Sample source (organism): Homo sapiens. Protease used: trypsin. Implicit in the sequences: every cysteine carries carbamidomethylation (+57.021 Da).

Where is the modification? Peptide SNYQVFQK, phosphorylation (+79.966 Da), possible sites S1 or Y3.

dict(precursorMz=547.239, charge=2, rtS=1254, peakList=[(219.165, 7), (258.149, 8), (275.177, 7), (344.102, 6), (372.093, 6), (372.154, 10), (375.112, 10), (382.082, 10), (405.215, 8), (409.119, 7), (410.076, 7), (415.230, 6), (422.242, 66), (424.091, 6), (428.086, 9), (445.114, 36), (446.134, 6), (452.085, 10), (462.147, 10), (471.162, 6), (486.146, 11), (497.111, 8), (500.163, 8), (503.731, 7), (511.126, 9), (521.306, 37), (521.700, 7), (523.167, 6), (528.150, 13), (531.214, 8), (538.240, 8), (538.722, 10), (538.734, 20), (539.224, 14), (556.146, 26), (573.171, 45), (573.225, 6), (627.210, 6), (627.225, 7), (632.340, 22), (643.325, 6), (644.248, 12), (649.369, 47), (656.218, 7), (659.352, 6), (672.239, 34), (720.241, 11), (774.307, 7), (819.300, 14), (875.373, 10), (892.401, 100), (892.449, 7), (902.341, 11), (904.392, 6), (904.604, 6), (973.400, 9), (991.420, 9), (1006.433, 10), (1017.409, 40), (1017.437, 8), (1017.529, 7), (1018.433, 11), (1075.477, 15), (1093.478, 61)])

What is seen for y7++ at 503.731, y6 at 892.401 and y7 at 1006.433 fits Y3 and does not fit S1. The site is Y3, and the peptide is written SNY(+79.97)QVFQK.

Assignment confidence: very strong
Ion assignments: y6 at 892.401; y3 at 422.242; precursor at 1093.478; y5 at 649.369; b4 at 573.171; y4 at 521.306; b3 at 445.114; b5 at 672.239; b4-NH3 at 556.146; y5-NH3 at 632.340; b6 at 819.300; a5 at 644.248; y6-NH3 at 875.373; precursor-NH3++ at 538.722; y7 at 1006.433; b3-NH3 at 428.086; y2-NH3 at 258.149; precursor-H2O++ at 538.240; y3-NH3 at 405.215; y7++ at 503.731; internal-Y(+79.97)Q-CO at 344.102; internal-Y(+79.97)Q at 372.093; internal-Y(+79.97)QV at 471.162